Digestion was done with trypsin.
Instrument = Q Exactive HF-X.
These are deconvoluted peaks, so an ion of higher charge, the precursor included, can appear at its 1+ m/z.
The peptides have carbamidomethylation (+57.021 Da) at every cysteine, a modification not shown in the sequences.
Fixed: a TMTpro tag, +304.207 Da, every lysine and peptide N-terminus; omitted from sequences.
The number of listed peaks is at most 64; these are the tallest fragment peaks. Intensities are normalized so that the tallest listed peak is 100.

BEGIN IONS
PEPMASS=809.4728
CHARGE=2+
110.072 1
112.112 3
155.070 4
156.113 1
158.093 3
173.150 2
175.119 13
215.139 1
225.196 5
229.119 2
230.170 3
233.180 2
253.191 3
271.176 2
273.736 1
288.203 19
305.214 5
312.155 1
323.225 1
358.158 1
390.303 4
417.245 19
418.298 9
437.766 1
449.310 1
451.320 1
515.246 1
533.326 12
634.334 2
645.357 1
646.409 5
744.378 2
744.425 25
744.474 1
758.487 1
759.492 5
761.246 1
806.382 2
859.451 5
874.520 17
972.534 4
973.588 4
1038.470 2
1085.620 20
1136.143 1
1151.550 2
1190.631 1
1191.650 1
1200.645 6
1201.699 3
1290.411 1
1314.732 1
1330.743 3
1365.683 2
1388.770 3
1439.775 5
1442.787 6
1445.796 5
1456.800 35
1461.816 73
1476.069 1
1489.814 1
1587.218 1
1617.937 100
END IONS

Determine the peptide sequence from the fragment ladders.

A neutral mass of 1616.931 Da follows from the precursor at m/z 809.4728 with charge 2+.

y series read C-terminus first; origin at water plus a proton (19.018):
y1 175.119: +156.101 = R
y2 288.203: +113.084 = L/I
y3 417.245: +129.042 = E
y5 645.357: +228.112 = maybe D + L/I, or E + V, or M + P; order not shown
y6 744.425: +99.068 = V
y7 859.451: +115.026 = D
y8 972.534: +113.083 = L/I
y9 1085.620: +113.086 = L/I
y10 1200.645: +115.025 = D
Intact peptide (MH+) less the final y ion: 417.29 = L/I with the terminal +304.21

b-ion ladder, read starting at the N-terminus, from a single proton (1.007):
b1 418.298: +417.291 = L/I with the terminal +304.21
b2 533.326: +115.028 = D
b3 646.409: +113.083 = L/I
b4 759.492: +113.083 = L/I
b5 874.520: +115.028 = D
b6 973.588: +99.068 = V
b8 1201.699: +228.111 = maybe D + L/I, or E + V, or M + P; order not shown
b9 1330.743: +129.044 = E
Step from the last b ion to MH+ less water: 269.18 = maybe L/I + R; order not shown

These steps get as far as LDLLDV[228.111]ELR, leaving the gaps open. L = Leu or Ile.

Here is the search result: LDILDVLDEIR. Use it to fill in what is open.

LD weighs 228.111, for the gap of 228.111.
The peptide's calculated mass is 1616.931 Da.

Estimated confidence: 99%
Peak identities: {"y1-17": 158.093, "y1": 175.119, "y2-17": 271.176, "y2": 288.203, "tag ion": 305.214, "internal LDE": 358.158, "a1": 390.303, "y3": 417.245, "b1": 418.298, "y4-17": 515.246, "b2": 533.326, "y5": 645.357, "b3": 646.409, "y6": 744.425, "b4": 759.492, "y7": 859.451, "b5": 874.520, "y8": 972.534, "b6": 973.588, "y9": 1085.620, "y10": 1200.645, "b8": 1201.699, "b9": 1330.743, "precursor": 1617.937}